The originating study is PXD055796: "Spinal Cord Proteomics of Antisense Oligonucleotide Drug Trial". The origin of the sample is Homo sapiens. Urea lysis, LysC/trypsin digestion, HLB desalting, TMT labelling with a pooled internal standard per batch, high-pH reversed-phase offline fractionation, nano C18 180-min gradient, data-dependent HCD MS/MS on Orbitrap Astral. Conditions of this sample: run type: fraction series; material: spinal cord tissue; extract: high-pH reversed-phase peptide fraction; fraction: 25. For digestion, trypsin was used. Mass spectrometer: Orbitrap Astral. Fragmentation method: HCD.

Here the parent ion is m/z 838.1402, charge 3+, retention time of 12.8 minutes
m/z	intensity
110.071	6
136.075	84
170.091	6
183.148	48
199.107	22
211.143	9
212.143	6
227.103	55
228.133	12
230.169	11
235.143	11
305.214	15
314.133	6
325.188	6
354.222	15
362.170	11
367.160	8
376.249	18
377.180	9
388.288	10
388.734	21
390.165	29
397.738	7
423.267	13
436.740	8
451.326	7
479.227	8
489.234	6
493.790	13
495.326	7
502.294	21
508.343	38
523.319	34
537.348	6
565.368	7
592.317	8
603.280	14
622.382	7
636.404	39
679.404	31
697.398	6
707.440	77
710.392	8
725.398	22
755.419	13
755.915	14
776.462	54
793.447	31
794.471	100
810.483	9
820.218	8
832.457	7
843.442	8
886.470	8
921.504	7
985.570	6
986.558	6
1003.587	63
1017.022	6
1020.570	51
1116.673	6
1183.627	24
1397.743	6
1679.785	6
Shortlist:
* [TMTpro]-AFLASPEYVNLPINGNGK[TMTpro] (99%)
Mods: a TMTpro tag on the N-terminus and a TMTpro tag on K18
Calculated mass: 2511.3983 Da
Precursor error: +0.2 ppm
Intensity explained: 75%
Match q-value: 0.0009
Protein: Glutathione S-transferase P (GSTP1, P09211)
Neutral mass: 2511.399 Da
Peak annotations:
136.075 → Y immonium
183.148 → internal-LP-CO
199.107 → internal-PE-CO
211.143 → internal-LP
227.103 → internal-PE
228.133 → internal-NL
305.214 → tag ion
314.133 → internal-SPE
325.188 → internal-NLP
376.249 → b_1+
377.180 → internal-YVN
390.165 → internal-PEY
451.326 → y_1+
489.234 → internal-PEYV
495.326 → a_2+
502.294 → y_7++
508.343 → y_2+
523.319 → b_2+
603.280 → internal-PEYVN
622.382 → y_3+
636.404 → b_3+
679.404 → y_4+
707.440 → b_4+
776.462 → b_5-H2O+
793.447 → y_5+
794.471 → b_5+
832.457 → prec-NH3+++
986.558 → y_7-NH3+
1003.587 → y_7+
1020.570 → b_7+
1116.673 → y_8+
1183.627 → b_8+